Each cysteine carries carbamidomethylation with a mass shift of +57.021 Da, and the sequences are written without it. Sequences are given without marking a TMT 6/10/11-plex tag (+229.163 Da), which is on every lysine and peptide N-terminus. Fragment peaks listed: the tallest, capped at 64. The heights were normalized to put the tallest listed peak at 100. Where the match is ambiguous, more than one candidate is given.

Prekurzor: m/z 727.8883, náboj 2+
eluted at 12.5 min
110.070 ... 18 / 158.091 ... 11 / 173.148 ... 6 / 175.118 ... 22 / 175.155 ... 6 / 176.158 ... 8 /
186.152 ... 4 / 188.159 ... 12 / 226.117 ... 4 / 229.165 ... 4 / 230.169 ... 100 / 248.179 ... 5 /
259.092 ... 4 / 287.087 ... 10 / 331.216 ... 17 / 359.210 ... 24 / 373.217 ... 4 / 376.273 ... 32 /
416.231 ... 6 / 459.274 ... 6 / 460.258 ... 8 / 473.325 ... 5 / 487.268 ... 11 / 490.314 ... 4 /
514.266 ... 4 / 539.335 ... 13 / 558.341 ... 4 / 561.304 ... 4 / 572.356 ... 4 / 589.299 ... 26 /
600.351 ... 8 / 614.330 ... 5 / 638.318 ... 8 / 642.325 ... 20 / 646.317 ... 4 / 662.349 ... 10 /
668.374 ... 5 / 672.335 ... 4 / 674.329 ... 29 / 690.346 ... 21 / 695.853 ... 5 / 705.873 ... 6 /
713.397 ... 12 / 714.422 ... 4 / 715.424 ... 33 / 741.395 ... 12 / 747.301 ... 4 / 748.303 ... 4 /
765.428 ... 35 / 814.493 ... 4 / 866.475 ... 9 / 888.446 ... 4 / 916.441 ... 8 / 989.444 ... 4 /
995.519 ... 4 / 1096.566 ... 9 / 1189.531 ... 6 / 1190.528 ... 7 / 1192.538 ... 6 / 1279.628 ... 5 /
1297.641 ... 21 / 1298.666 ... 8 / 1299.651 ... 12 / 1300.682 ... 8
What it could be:
  ETETLM(+15.99)EK (confidence 99%)
Mods: oxidation on M6; Mass error: -8.2 ppm; Explained intensity: 42%; Bond coverage: 5 of 7; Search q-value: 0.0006; Precursor neutral mass: 1453.762 Da; Order not shown by the fragments: L5-E7
Ions assigned: 376.273 y1 +K, 765.428 y4 +LM(+15.99)E, 866.475 y5 +T, 995.519 y6 +E, 1096.566 y7 +T, 359.210 b1 +E, 460.258 b2 +T, 589.299 b3 +E, 690.346 b4 +T, 672.335 b4-H2O, 331.216 a1, 561.304 a3, 662.349 a4, 230.169 intact tag

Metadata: Cleaved with trypsin. Frag. method: HCD.